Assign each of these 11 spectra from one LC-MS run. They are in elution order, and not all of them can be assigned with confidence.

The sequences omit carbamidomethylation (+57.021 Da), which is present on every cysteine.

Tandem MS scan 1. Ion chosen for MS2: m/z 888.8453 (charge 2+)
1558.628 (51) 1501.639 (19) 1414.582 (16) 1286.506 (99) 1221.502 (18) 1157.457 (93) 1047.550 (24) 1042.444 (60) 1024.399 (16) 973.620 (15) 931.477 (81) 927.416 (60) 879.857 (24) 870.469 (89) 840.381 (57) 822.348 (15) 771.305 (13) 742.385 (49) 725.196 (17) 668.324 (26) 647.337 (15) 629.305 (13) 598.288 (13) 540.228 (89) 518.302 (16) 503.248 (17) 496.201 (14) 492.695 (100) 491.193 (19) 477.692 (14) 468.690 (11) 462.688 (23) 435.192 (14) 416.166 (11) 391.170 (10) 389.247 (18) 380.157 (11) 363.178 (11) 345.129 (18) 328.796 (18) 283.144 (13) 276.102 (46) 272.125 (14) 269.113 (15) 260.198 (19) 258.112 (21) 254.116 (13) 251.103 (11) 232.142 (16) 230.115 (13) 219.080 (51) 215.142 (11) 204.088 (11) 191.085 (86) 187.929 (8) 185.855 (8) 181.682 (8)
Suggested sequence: SMGSQEDDSGN(+0.98)KPSSYS
Conf.: 99%
Measured neutral mass: 1775.676 Da
What each peak is:
269.113: y2+ +YS
540.228: y5+ +PSS
668.324: y6+ +K
840.381: y8+ +GN(+0.98)
927.416: y9+ +S
1042.444: y10+ +D
1157.457: y11+ +D
1286.506: y12+ +E
1414.582: y13+ +Q
1558.628: y15+ +GS
219.080: b2+ +SM
276.102: b3+ +G
491.193: b5+ +SQ
251.103: y2-H2O+
822.348: y8-H2O+
771.305: y15-NH3++
345.129: b4-H2O+
191.085: a2+
879.857: prec-H2O++
230.115: internal QE-CO
254.116: internal PSS-H2O
258.112: internal QE
272.125: internal PSS
435.192: internal PSSY

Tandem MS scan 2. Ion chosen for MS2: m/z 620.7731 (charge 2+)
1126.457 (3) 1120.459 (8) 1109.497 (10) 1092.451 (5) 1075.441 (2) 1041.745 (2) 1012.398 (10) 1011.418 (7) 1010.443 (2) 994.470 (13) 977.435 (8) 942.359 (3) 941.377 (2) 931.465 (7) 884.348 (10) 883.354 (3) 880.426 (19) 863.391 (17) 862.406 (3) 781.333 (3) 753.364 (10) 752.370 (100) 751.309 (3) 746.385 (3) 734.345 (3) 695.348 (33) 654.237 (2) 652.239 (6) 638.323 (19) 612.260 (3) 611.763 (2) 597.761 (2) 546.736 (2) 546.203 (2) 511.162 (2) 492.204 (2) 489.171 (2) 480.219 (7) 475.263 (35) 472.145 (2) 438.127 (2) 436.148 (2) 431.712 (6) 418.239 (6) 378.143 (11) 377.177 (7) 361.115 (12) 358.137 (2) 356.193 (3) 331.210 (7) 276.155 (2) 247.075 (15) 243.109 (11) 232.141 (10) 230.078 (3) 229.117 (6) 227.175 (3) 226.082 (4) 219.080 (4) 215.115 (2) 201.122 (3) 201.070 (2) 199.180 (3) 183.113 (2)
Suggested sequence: MDNQGGYGSVGR
Conf.: 99%
Measured neutral mass: 1239.532 Da
What each peak is:
232.141: y2+ +GR
331.210: y3+ +V
418.239: y4+ +S
475.263: y5+ +G
638.323: y6+ +Y
695.348: y7+ +G
752.370: y8+ +G
880.426: y9+ +Q
994.470: y10+ +N
1109.497: y11+ +D
247.075: b2+ +MD
361.115: b3+ +N
489.171: b4+ +Q
546.203: b5+ +G
215.115: y2-NH3+
862.406: y9-H2O+
863.391: y9-NH3+
431.712: y9-H2O++
977.435: y10-NH3+
546.736: y11-NH3++
472.145: b4-NH3+
219.080: a2+
611.763: prec-H2O++
612.260: prec-NH3++
230.078: internal DN
243.109: internal NQ
358.137: internal DNQ

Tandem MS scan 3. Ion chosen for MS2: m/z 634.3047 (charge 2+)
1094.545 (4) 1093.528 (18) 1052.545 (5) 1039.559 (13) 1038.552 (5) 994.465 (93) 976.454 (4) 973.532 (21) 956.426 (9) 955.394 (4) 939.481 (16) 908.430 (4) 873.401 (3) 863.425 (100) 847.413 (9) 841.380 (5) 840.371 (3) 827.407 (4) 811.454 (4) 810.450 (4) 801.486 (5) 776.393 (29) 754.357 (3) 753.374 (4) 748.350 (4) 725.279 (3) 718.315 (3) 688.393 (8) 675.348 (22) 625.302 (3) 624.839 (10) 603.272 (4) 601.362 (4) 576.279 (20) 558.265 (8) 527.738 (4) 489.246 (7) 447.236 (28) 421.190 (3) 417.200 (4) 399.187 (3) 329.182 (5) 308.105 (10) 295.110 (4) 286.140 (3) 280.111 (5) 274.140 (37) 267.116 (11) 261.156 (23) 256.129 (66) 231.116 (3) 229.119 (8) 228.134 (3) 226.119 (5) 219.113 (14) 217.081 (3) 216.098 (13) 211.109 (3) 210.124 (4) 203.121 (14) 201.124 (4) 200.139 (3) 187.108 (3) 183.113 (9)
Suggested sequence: SSVMSTVEWNK
Conf.: 99%
Measured neutral mass: 1266.595 Da
What each peak is:
261.156: y2+ +NK
447.236: y3+ +W
576.279: y4+ +E
675.348: y5+ +V
776.393: y6+ +T
863.425: y7+ +S
994.465: y8+ +M
1093.528: y9+ +V
274.140: b3+ +SSV
558.265: y4-H2O+
976.454: y8-H2O+
256.129: b3-H2O+
625.302: prec-H2O++
183.113: internal TV-H2O
187.108: internal SV
201.124: internal TV
203.121: internal VM-CO
211.109: internal VE-H2O
229.119: internal VE
231.116: internal VM
417.200: internal STVE

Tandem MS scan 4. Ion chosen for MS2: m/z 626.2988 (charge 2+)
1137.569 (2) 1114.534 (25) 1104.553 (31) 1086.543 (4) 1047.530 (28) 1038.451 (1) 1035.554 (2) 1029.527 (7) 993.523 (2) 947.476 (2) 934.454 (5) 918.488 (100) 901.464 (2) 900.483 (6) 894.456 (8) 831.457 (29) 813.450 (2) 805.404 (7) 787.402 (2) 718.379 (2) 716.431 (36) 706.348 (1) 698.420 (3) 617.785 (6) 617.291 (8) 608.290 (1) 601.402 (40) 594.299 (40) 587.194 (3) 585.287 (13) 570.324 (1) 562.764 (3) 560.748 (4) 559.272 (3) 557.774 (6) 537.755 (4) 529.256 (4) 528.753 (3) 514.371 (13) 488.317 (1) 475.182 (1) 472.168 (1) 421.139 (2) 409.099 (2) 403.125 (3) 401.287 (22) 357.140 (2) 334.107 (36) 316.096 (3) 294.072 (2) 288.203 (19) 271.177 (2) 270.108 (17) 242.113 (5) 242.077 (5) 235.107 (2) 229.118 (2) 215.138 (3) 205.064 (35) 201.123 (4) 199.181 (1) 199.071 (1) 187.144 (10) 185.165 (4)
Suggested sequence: M(+15.99)GESDDSILRL
Conf.: 99%
Measured neutral mass: 1250.583 Da
What each peak is:
288.203: y2+ +RL
401.287: y3+ +L
514.371: y4+ +I
601.402: y5+ +S
716.431: y6+ +D
831.457: y7+ +D
918.488: y8+ +S
1047.530: y9+ +E
1104.553: y10+ +G
205.064: b2+ +M(+15.99)G
334.107: b3+ +E
421.139: b4+ +S
560.748: b10++
271.177: y2-NH3+
698.420: y6-H2O+
813.450: y7-H2O+
900.483: y8-H2O+
901.464: y8-NH3+
1029.527: y9-H2O+
1086.543: y10-H2O+
270.108: b3-CH4SO+
316.096: b3-H2O+
357.140: b4-CH4SO+
403.125: b4-H2O+
472.168: b5-CH4SO+
587.194: b6-CH4SO+
594.299: prec-CH4SO++
617.291: prec-H2O++
617.785: prec-NH3++
201.123: internal SI

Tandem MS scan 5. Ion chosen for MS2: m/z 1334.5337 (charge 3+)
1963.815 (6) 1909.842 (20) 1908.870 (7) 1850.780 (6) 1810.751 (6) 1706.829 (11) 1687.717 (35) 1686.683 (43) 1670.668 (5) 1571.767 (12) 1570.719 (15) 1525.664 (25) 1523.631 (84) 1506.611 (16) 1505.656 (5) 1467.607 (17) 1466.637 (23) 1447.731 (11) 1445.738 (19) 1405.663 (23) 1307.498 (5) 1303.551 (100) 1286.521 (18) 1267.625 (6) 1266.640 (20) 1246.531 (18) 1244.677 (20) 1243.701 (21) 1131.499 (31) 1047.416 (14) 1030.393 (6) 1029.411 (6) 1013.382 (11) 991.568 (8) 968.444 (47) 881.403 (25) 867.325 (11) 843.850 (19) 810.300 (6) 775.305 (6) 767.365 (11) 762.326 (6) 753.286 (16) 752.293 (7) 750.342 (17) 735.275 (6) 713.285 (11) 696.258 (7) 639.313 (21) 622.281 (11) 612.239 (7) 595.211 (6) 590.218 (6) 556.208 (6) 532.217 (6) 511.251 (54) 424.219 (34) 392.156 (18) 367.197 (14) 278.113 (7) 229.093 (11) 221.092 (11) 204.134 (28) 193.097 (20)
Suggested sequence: GYNSQGYGGYGGYDYTGYNNYYGYGDYSNQQSGYGK with an M+1 precursor
Conf.: 45%
Also possible: GYNSQGYGGYGGYDYTGYN(+0.98)NYYGYGDYSNQQSGYGK (35%); GYNSQGYGGYGGYDYTGYNN(+0.98)YYGYGDYSNQQSGYGK (5%)
Measured neutral mass: 4000.579 Da (M+1 peak)
What each peak is (best match):
204.134: y2+ +GK
367.197: y3+ +Y
424.219: y4+ +G
511.251: y5+ +S
639.313: y6+ +Q
767.365: y7+ +Q
881.403: y8+ +N
968.444: y9+ +S
1131.499: y10+ +Y
1246.531: y11+ +D
1303.551: y12+ +G
1466.637: y13+ +Y
1523.631: y14+ +G
762.326: y14++
1686.683: y15+ +Y
843.850: y15++
1963.815: y17+ +NY
221.092: b2+ +GY
1047.416: b10+
622.281: y6-NH3+
750.342: y7-NH3+
1286.521: y12-NH3+
1506.611: y14-NH3+
532.217: b5-H2O+
590.218: b6-NH3+
752.293: b7-H2O+
753.286: b7-NH3+
810.300: b8-NH3+
867.325: b9-NH3+
1029.411: b10-H2O+
1030.393: b10-NH3+
1307.498: b13-NH3+
193.097: a2+
229.093: internal NN
278.113: internal YN
392.156: internal YNN

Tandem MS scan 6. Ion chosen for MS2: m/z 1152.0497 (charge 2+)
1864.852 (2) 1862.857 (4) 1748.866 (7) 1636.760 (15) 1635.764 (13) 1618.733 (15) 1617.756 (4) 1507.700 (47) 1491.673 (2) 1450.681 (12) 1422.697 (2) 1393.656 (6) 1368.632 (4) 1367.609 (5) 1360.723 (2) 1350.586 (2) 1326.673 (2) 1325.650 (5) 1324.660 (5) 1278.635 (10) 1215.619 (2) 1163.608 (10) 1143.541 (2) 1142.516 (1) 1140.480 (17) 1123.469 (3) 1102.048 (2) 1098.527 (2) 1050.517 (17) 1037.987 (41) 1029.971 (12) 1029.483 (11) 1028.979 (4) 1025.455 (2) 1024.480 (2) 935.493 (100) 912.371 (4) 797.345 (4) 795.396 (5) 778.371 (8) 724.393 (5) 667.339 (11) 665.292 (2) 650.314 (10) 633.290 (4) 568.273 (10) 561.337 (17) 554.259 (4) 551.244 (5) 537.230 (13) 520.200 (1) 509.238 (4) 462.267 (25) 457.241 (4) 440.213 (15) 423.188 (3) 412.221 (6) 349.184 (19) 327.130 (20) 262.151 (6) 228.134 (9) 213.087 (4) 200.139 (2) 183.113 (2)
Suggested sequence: LNPDNLQGGDDLDPNYVLSSR with an M+1 precursor
Conf.: 90%
Measured neutral mass: 2302.085 Da (M+1 peak)
What each peak is:
262.151: y2+ +SR
349.184: y3+ +S
462.267: y4+ +L
561.337: y5+ +V
724.393: y6+ +Y
935.493: y8+ +PN
1050.517: y9+ +D
1163.608: y10+ +L
1278.635: y11+ +D
1393.656: y12+ +D
1450.681: y13+ +G
1507.700: y14+ +G
1635.764: y15+ +Q
1748.866: y16+ +L
1037.987: y19++ +PDN
228.134: b2+ +LN
440.213: b4+ +PD
554.259: b5+ +N
667.339: b6+ +L
795.396: b7+ +Q
1024.480: b10+ +GGD
1367.609: b13+ +DLD
1617.756: y15-H2O+
1618.733: y15-NH3+
1028.979: y19-H2O++
1029.483: y19-NH3++
423.188: b4-NH3+
537.230: b5-NH3+
650.314: b6-NH3+
778.371: b7-NH3+
1350.586: b13-NH3+
200.139: a2+
412.221: a4+
213.087: internal PD
327.130: internal NPD
568.273: internal PDNLQ
1636.760: y15+ isotope

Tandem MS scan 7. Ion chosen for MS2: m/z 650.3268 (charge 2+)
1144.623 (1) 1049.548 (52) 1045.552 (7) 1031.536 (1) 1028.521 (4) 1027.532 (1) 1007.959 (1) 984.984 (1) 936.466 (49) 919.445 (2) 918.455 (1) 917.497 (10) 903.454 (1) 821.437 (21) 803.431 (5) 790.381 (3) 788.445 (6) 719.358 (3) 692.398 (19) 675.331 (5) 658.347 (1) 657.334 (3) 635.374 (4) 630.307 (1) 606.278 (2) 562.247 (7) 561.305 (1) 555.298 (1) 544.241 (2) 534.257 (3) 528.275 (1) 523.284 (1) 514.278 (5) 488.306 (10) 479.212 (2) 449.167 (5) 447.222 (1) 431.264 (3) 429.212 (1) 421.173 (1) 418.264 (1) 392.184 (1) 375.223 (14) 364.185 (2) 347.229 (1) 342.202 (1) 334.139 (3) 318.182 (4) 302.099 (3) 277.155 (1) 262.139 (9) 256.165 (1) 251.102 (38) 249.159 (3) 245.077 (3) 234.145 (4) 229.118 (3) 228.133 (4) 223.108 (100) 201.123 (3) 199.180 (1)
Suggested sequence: SYLDEGFLLDK
Conf.: 99%
Measured neutral mass: 1298.639 Da
What each peak is:
262.139: y2+ +DK
375.223: y3+ +L
488.306: y4+ +L
635.374: y5+ +F
692.398: y6+ +G
821.437: y7+ +E
936.466: y8+ +D
1049.548: y9+ +L
251.102: b2+ +SY
364.185: b3+ +L
479.212: b4+ +D
803.431: y7-H2O+
918.455: y8-H2O+
919.445: y8-NH3+
1031.536: y9-H2O+
223.108: a2+
201.123: internal LD-CO
229.118: internal LD
245.077: internal DE
249.159: internal YL-CO
277.155: internal YL
302.099: internal DEG
318.182: internal GFL
334.139: internal EGF
342.202: internal LLD
392.184: internal YLD
431.264: internal GFLL
447.222: internal EGFL
449.167: internal DEGF

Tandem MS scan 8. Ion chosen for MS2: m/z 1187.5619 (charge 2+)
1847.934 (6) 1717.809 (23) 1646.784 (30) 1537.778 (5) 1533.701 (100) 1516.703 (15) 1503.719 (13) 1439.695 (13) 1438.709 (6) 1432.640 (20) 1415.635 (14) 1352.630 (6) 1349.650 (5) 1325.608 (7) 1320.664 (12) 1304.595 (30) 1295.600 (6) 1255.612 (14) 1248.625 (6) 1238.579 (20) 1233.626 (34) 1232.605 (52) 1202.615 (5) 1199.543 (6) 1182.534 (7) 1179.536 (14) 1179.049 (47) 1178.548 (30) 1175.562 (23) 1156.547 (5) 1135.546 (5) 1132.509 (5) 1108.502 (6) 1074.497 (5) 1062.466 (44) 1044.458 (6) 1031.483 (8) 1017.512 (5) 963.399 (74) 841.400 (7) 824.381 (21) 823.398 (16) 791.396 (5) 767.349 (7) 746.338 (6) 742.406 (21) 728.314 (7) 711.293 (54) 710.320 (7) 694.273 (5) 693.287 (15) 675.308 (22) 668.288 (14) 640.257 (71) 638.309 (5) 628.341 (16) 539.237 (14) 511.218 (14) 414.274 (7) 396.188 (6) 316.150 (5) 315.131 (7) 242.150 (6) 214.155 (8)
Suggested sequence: QLGDNEAITQEIVGCAHLENY
Conf.: 99%
Measured neutral mass: 2373.109 Da
What each peak is:
675.308: y5+
746.338: y6+ +A
963.399: y8+ +GC
1062.466: y9+ +V
1175.562: y10+ +I
1304.595: y11+ +E
1432.640: y12+ +Q
1533.701: y13+ +T
767.349: y13++
1646.784: y14+ +I
1717.809: y15+ +A
242.150: b2+ +QL
728.314: b7+
841.400: b8+ +I
1199.543: b11+ +TQE
1044.458: y9-H2O+
1415.635: y12-NH3+
1516.703: y13-NH3+
396.188: b4-H2O+
511.218: b5-NH3+
640.257: b6-NH3+
710.320: b7-H2O+
711.293: b7-NH3+
823.398: b8-H2O+
824.381: b8-NH3+
1182.534: b11-NH3+
1295.600: b12-NH3+
1031.483: b19-NH3++
214.155: a2+
1178.548: prec-H2O++
1179.049: prec-NH3++
315.131: internal NEA

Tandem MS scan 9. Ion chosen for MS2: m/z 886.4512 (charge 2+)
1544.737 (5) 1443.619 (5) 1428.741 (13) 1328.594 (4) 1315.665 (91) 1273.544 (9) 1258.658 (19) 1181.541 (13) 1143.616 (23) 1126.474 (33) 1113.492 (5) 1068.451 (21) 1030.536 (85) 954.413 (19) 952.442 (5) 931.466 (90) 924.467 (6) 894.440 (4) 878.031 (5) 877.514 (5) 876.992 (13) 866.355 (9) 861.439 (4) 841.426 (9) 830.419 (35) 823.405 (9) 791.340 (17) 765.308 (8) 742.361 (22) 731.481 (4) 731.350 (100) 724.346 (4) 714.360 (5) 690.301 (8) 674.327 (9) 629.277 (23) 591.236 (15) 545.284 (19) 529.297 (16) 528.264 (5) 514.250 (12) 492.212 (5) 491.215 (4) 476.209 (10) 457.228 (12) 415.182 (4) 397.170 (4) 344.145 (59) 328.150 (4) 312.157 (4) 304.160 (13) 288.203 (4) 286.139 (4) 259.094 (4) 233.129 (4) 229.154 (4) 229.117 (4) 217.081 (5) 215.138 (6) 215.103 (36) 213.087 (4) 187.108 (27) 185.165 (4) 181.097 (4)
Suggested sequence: DVQ(+0.98)IGDIVTVGECRPL
Conf.: 99%
Measured neutral mass: 1770.888 Da
What each peak is:
229.154: y2+ +PL
545.284: y4+ +CR
674.327: y5+ +E
731.350: y6+ +G
830.419: y7+ +V
931.466: y8+ +T
1030.536: y9+ +V
1143.616: y10+ +I
1315.665: y12+ +GD
1428.741: y13+ +I
215.103: b2+ +DV
344.145: b3+ +Q(+0.98)
457.228: b4+ +I
514.250: b5+ +G
629.277: b6+ +D
742.361: b7+ +I
841.426: b8+ +V
528.264: y4-NH3+
724.346: b7-H2O+
924.467: b9-H2O+
187.108: a2+
229.117: internal VQ(+0.98)
286.139: internal IGD
415.182: internal Q(+0.98)IGD

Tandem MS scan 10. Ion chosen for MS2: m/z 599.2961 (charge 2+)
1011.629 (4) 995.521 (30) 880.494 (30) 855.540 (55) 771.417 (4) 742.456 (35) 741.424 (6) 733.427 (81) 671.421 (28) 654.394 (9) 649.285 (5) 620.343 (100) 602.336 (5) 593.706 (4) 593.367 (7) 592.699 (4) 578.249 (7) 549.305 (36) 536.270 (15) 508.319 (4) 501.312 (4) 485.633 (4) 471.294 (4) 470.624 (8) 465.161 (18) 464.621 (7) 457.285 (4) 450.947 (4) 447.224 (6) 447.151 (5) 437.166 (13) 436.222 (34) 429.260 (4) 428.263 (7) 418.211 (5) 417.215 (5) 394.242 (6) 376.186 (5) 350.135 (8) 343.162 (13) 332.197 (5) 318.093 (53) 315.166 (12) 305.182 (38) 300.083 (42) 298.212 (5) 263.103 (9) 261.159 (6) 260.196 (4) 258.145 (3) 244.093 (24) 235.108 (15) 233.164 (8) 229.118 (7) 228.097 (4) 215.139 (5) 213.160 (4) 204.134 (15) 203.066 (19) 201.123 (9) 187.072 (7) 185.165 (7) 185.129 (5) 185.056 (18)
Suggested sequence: DSDFLALMTGK
Conf.: 99%
Measured neutral mass: 1196.578 Da
What each peak is:
204.134: y2+ +GK
305.182: y3+ +T
436.222: y4+ +M
549.305: y5+ +L
620.343: y6+ +A
733.427: y7+ +L
880.494: y8+ +F
995.521: y9+ +D
203.066: b2+ +DS
318.093: b3+ +D
465.161: b4+ +F
578.249: b5+ +L
649.285: b6+ +A
418.211: y4-H2O+
602.336: y6-H2O+
185.056: b2-H2O+
300.083: b3-H2O+
447.151: b4-H2O+
437.166: a4+
185.129: internal LA
233.164: internal FL-CO
235.108: internal DF-CO
261.159: internal FL
263.103: internal DF
298.212: internal LAL
332.197: internal FLA
350.135: internal SDF
376.186: internal DFL
417.215: internal ALMT
447.224: internal DFLA

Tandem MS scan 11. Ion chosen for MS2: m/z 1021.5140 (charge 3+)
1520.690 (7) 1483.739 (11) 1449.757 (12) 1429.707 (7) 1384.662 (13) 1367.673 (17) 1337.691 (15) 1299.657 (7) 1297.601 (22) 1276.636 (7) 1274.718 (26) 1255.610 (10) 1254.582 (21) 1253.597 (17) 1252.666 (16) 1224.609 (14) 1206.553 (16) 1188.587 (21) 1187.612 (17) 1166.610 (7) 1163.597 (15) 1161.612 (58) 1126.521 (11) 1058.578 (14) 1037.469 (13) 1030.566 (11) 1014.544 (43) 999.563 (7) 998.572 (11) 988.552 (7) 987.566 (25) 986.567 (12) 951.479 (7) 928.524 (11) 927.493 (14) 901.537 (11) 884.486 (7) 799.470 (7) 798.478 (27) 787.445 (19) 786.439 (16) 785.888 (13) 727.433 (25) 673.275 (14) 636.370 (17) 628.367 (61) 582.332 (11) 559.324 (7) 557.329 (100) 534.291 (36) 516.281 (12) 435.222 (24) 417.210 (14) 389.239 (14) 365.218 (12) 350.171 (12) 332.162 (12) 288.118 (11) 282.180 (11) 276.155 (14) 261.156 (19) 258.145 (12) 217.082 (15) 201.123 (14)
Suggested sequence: VSYLAPESEETPLTAAQLFSEAVAPAIEK with an M+1 precursor
Conf.: 70%
Also possible: VSYLAPESEETPLTAAQ(+0.98)LFSEAVAPAIEK (20%)
Measured neutral mass: 3061.520 Da (M+1 peak)
What each peak is (best match):
276.155: y2+ +EK
389.239: y3+ +I
557.329: y5+ +PA
628.367: y6+ +A
727.433: y7+ +V
798.478: y8+ +A
1014.544: y10+ +SE
1161.612: y11+ +F
1274.718: y12+ +L
928.524: y18++
350.171: b3+ +VSY
534.291: b5+ +LA
1206.553: b11+
258.145: y2-H2O+
1429.707: y27-NH3++
332.162: b3-H2O+
516.281: b5-H2O+
217.082: internal ES
282.180: internal LAP
288.118: internal SEA
435.222: internal SYLA

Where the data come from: Species sampled: Homo sapiens. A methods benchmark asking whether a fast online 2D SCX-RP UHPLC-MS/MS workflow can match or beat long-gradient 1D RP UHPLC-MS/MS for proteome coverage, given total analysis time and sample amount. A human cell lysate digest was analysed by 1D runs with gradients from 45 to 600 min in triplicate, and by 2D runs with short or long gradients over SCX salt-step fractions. Recorded for this sample: run type: fraction series; material: cell lysate tryptic digest; method: 2D SCX-RP UHPLC-MS/MS, long gradients; fraction: SCX 10 mM salt step. Dissociation method: HCD.